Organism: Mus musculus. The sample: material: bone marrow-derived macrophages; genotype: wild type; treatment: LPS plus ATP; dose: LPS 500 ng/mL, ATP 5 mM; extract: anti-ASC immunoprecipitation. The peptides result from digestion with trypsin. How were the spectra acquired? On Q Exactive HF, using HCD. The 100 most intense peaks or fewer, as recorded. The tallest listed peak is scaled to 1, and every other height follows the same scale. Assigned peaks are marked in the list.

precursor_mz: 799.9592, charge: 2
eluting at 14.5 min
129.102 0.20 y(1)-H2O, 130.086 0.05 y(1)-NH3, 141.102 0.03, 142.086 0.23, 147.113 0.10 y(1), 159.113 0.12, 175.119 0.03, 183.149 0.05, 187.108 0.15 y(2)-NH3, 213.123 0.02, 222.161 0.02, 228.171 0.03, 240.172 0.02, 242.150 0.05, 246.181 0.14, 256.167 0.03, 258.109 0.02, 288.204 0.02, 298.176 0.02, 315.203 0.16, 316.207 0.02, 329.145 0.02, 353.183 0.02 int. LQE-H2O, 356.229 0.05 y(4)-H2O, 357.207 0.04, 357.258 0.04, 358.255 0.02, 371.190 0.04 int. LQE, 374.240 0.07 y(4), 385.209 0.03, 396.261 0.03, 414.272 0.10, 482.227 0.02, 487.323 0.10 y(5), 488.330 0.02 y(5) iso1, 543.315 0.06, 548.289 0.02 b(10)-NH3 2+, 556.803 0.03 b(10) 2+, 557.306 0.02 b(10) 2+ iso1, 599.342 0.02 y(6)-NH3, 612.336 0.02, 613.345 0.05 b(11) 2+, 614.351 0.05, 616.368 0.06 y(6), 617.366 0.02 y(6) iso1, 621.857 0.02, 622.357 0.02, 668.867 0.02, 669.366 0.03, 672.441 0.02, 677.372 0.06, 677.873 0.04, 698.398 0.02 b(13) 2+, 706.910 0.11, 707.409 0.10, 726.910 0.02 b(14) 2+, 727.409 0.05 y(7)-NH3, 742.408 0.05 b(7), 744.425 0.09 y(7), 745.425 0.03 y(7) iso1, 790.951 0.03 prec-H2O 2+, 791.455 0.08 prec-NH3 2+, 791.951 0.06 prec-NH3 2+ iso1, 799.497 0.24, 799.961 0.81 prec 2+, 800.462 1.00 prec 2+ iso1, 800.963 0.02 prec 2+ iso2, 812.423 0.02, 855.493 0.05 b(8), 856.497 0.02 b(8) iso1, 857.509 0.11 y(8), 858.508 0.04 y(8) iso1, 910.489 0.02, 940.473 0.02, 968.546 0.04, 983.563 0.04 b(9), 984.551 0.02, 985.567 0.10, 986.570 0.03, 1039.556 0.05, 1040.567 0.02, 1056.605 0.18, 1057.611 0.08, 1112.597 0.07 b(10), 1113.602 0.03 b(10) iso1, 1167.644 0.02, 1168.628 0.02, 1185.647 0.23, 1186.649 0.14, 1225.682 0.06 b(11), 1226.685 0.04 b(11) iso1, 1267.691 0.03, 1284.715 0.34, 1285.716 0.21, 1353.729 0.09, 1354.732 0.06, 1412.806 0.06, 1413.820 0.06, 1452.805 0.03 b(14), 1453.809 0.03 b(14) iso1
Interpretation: LSQVDAKLQEIVAGK (prob. 60%); LSQVDAKLQEVIAGK (prob. 15%)
Two adjacent residues could be the other way round.
Observed mass: 1597.904 Da